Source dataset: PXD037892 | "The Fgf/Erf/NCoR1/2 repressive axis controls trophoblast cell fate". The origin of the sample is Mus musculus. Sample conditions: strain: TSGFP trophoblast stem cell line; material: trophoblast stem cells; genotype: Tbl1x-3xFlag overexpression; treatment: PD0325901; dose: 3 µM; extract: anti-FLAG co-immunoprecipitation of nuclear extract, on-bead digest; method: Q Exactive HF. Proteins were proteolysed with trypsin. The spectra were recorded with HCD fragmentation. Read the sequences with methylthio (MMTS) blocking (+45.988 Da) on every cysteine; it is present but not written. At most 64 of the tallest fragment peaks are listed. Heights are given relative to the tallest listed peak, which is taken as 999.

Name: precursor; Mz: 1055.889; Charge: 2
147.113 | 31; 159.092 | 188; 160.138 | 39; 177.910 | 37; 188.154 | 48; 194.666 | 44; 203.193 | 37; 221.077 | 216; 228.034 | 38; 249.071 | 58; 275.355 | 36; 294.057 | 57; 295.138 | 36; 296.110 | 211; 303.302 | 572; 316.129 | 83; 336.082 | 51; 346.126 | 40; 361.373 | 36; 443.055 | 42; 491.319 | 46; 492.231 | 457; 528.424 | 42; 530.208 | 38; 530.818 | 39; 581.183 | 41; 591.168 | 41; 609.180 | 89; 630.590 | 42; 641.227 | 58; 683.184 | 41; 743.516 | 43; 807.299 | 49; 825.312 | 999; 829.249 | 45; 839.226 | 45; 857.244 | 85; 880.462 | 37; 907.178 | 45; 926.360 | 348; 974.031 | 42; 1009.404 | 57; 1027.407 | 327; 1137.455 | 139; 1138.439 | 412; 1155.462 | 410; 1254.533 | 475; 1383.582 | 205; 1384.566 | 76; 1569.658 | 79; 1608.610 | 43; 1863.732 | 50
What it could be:
1. CVSGCWEVQTTPSCPVCK (almost certain)
Chemical formula: C84H135N21O26S8
Calculated monoisotopic mass: 2109.7653 Da
Bond coverage: 12 of 17
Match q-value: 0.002
From protein: E3 ubiquitin-protein ligase TRIM35 (Trim35, Q8C006)
Position in protein: 44-61
Organism: Mus musculus
Neutral mass: 2109.763 Da
Labelled peaks:
147.113: y1
159.092: imm. W
221.077: a2
249.071: b2
294.057: int SGC
296.110: y2
316.129: int WE
336.082: int CW
346.126: int CPV
492.231: y4
530.208: int PSCPV
641.227: y5
807.299: y7-H2O
825.312: y7
829.249: a7
839.226: b7-H2O
857.244: b7
926.360: y8
1009.404: y9-H2O
1027.407: y9
1137.455: y10-H2O
1138.439: y10-NH3
1155.462: y10
1254.533: y11
1383.582: y12
1569.658: y13